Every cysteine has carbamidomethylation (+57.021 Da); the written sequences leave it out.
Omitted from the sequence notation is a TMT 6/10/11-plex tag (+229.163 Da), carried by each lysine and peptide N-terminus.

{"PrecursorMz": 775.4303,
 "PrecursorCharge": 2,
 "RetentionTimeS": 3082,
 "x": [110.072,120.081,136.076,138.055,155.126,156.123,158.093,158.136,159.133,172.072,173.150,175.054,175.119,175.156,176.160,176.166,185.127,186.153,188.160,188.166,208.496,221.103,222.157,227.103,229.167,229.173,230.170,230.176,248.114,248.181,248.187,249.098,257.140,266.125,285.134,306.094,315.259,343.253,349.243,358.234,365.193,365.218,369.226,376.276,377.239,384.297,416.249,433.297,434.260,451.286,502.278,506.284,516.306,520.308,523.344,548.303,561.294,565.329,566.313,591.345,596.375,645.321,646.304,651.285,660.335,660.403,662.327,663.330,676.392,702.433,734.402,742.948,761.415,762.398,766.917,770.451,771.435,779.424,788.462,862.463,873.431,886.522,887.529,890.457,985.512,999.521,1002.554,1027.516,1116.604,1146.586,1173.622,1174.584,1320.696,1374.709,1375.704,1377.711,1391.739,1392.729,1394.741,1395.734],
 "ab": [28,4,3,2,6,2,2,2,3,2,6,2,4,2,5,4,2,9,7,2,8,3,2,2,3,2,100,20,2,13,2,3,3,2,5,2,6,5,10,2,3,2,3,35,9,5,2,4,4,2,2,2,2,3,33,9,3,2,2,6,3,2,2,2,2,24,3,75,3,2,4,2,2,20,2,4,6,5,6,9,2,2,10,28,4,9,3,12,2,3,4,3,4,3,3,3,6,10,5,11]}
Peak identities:
| m/z | ion |
|---|---|
| 230.170 | whole tag |
| 663.330 | b4 |
| 376.276 | y1 |
| 523.344 | y2 |
| 890.457 | b6 |
| 110.072 | imm(H) |
| 660.403 | y3 |
| 762.398 | b5 |
| 1027.516 | b7 |
| 349.243 | a1 |
| 887.529 | y5 |
| 862.463 | a6 |
| 999.521 | a7 |
| 548.303 | b3 |
| 377.239 | b1 |
| 788.462 | y4 |
| 771.435 | y4-NH3 |
| 285.134 | int. HF |
| 734.402 | a5 |
| 120.081 | imm(F) |
| 434.260 | b2 |
| 770.451 | y4-H2O |
| 1173.622 | y8 |
| 1174.584 | b8 |
| 520.308 | a3 |
| 257.140 | int. HF-CO |
| 1146.586 | a8 |
| 365.193 | int. VQH |
| 1002.554 | y6 |
| 646.304 | b4-NH3 |
| 416.249 | b2-H2O |
| 873.431 | b6-NH3 |
| 266.125 | int. QH |
| 645.321 | b4-H2O |
| 172.072 | int. GN |
| 766.917 | prec-NH3 2+ |
| 1116.604 | y7 |
Call: FGNDVQHFK (0.99)
PTMs: only the fixed ones; Formula: C66[13C]8H110N16[15N]2O18; Mass error: +0.4 ppm; Share of listed intensity explained: 66%; Measured neutral mass: 1548.846 Da; Stretches of unproven order: none

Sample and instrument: The sample is from Homo sapiens. Enzyme used for proteolysis: trypsin. Instrument: Q Exactive HF, HCD.